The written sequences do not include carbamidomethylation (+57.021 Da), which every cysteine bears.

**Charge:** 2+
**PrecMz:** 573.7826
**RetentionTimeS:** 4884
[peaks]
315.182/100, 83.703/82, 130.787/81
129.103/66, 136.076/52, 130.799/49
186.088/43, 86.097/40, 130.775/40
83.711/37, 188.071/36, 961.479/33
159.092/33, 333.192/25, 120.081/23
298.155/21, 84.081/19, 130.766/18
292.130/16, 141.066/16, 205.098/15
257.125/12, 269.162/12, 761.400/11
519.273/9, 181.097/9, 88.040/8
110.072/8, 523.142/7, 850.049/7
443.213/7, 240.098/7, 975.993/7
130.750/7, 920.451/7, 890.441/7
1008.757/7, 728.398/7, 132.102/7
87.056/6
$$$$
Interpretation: NAAEELWKW
Probability: 99%
Calculated mass: 1145.5506 Da | Share of listed intensity explained: 37% | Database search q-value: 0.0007 | Measured neutral mass: 1145.551 Da | Residues the ladder does not order: N1-A2, E5-L6
Fragment annotation:
- imm. K-NH3, 84.08
- imm. L/I, 86.10
- a1, 87.06
- imm. W, 159.09
- b2, 186.09
- y1, 205.10
- b3-NH3, 240.10
- b3, 257.13
- y2-H2O, 315.18
- y2, 333.19
- internal-AEEL, 443.21
- y3, 519.27
- y5, 761.40
- y6, 890.44
- y7, 961.48

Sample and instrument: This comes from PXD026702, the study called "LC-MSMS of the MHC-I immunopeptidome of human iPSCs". Organism of origin: Homo sapiens. Cell pellets lysed in detergent buffer, MHC-I complexes immunoprecipitated with W6/32 beads, acid-eluted, peptides desalted on C18 stage tips; nanoLC C18 (56 or 106 min gradient) on Q Exactive HF, positive mode, top-20 DDA. Digestion protocol: none (no protease). The instrument was Q Exactive HF.